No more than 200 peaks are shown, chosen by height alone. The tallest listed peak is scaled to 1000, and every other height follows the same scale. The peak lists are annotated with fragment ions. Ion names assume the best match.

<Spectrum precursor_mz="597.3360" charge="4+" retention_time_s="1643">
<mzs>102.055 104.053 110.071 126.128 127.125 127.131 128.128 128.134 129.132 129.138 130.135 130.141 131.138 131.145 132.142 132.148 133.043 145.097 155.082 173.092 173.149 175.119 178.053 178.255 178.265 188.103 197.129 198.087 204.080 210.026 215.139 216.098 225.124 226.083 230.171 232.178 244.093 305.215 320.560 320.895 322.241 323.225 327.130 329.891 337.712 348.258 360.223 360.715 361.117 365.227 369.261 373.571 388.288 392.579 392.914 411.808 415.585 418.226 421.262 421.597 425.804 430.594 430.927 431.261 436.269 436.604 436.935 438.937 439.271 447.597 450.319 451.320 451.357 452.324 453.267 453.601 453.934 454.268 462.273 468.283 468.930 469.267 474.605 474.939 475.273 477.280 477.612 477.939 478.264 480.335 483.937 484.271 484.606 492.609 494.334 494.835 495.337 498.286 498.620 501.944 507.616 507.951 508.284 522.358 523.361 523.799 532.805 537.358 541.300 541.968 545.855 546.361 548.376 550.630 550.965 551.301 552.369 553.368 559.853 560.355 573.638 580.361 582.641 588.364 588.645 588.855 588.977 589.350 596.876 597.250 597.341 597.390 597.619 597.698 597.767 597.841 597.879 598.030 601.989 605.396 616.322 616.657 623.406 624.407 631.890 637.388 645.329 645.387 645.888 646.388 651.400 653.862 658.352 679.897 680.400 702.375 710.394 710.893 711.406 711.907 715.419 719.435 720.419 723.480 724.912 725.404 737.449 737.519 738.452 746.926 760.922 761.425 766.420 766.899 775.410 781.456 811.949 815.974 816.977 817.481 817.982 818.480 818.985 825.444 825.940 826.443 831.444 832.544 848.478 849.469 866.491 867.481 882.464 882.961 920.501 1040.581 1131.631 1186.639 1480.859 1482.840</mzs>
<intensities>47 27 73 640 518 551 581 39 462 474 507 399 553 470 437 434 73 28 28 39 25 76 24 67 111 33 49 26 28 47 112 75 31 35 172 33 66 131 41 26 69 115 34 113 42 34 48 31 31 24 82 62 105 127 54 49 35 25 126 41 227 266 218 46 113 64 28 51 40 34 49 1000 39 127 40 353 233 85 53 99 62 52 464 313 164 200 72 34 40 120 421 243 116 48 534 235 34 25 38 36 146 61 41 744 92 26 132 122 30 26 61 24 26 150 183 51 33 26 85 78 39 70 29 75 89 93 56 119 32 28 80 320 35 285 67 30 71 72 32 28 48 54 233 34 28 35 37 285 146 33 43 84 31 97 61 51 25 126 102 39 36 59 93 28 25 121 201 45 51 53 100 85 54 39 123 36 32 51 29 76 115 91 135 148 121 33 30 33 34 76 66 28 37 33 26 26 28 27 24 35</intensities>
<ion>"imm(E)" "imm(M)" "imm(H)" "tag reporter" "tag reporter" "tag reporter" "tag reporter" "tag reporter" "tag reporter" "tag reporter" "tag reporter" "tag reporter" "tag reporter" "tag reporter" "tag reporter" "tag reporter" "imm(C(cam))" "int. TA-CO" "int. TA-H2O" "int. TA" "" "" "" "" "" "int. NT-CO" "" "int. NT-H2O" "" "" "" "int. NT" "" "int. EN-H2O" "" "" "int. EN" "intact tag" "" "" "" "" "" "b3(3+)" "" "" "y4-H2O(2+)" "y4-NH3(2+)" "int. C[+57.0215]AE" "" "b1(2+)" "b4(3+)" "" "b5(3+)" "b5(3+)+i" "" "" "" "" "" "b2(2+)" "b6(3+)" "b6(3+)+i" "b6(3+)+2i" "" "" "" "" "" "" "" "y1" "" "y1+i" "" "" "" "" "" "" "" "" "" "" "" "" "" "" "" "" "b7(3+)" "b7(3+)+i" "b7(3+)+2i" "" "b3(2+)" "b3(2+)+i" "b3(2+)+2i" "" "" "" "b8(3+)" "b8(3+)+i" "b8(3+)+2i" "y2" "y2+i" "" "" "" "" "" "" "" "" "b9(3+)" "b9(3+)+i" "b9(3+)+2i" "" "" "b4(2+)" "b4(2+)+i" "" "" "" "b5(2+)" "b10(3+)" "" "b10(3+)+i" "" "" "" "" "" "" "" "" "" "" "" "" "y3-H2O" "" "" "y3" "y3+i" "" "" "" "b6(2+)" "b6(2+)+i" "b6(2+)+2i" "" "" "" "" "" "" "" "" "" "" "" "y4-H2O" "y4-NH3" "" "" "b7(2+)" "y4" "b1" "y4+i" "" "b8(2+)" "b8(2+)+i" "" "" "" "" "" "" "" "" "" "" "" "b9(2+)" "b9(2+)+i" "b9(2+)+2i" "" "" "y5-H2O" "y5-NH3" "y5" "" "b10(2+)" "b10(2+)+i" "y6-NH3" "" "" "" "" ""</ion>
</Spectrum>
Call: [+304.2071]-K[+304.2071]IHMGNC[+57.0215]AENTAK[+304.2071]
Estimated confidence: near certain
Elemental formula: C83[13C]21H175N23[15N]6O29S2
Calculated mass: 2385.3079 Da
Explained intensity: 64%
Bond coverage: 12 of 12
Taxon: Mus musculus
Measured neutral mass: 2385.315 Da
Residues the ladder does not order: none

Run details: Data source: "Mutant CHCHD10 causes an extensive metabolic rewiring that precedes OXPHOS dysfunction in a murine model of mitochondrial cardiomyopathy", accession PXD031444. Material from Mus musculus was analysed. Conditions of this sample: material: heart. Proteins were digested with trypsin. The peptide ions were fragmented by HCD; the mass spectrometer was Orbitrap Fusion Lumos.